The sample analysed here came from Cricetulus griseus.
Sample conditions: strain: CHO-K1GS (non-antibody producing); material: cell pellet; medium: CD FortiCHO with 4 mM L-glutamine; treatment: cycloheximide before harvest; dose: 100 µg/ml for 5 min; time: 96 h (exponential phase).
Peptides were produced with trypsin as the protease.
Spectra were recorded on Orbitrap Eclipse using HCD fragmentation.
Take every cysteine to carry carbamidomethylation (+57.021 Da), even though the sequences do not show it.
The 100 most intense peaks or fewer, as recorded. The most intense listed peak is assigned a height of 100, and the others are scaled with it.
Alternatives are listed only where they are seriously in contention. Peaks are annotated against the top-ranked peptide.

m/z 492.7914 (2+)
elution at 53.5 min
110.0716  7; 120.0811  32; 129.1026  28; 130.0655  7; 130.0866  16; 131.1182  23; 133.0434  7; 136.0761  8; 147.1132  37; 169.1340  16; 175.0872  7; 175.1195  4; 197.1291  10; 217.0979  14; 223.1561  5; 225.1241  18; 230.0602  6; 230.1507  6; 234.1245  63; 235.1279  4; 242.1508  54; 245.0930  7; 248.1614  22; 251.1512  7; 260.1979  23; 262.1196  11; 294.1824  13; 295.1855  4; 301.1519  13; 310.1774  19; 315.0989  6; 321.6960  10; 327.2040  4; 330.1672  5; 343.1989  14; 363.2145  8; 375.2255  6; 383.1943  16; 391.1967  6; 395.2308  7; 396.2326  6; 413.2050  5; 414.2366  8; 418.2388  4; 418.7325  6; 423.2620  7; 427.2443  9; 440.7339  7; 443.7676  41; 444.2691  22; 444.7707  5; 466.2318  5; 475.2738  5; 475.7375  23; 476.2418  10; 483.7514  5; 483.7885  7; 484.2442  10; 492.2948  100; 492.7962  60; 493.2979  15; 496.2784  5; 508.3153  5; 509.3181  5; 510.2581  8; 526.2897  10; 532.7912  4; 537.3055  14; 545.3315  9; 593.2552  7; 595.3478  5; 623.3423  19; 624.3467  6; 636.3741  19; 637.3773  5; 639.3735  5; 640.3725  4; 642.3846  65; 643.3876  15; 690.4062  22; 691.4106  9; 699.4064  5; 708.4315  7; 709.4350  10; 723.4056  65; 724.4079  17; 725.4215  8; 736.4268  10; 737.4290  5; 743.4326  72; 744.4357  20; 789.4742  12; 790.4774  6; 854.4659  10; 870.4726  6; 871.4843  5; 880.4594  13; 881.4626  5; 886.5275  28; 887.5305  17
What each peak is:
y1-H2O 129.10
y1-NH3 130.09
y1 147.11
b2-NH3 225.12
b2 242.15
y2 260.20
y6++ 321.70
b3 343.20
y7-H2O++ 363.21
y3 375.23
int. PGLD 383.19
y8-H2O++ 427.24
parent-H2O++ 483.79
int. PGLDL 496.28
y5 545.33
y6 642.38
y6 M+1 643.39
y7-H2O 725.42
y7 743.43
y7 M+1 744.44
y8-NH3 854.47
ID: LQTPGLDLK
How sure: secure
Lower-ranked matches: none
Molecular formula: C44H77N11O14 | Monoisotopic mass: 983.5651 Da | Error: +3.1 ppm | Intensity explained: 30% | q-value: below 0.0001 | Observed mass: 983.568 Da | Residues the ladder does not order: L1-Q2, G5-L6
Another precursor seems to contribute: NFSVNLYK, 2+, precursor 492.76. Ions: b2 262.12, y2 310.18, y3 423.26, y4 537.31, y5 636.37, y6 723.41, y7 870.47